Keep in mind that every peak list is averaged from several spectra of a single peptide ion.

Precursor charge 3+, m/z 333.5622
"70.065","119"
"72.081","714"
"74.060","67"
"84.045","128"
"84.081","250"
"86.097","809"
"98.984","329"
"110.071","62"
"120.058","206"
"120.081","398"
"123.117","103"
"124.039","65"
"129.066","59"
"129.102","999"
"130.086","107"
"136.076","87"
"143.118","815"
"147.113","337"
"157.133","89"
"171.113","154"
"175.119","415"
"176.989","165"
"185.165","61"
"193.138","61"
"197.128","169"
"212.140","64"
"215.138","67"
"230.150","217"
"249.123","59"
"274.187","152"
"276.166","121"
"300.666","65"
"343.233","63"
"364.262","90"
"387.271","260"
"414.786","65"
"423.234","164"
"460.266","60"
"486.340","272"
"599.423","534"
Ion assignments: 175.12 y1; 274.19 y2; 387.27 y3; 486.34 y4; 599.42 y5; 364.26 y6²⁺; 414.79 y7²⁺; 171.11 b2; 143.12 a2; 212.14 int TK-H2O; 230.15 int TK; 343.23 int TKL; 72.08 imm. V; 74.06 imm. T; 84.08 imm. K-NH3; 86.10 imm. L/I
Top hit: AVTKLVLVR
Posterior probability: 99%
Elemental formula: C46H87N13O11
Calculated mass: 997.6648 Da
Intensity explained: 55%
Bond coverage: 7 of 8
Protein match: 2,3-bisphosphoglycerate-dependent phosphoglycerate mutase (gpmA, P62707)
Position in protein: 2-10

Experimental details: The biological source of the sample is Escherichia coli. Method used for fragmentation: HCD.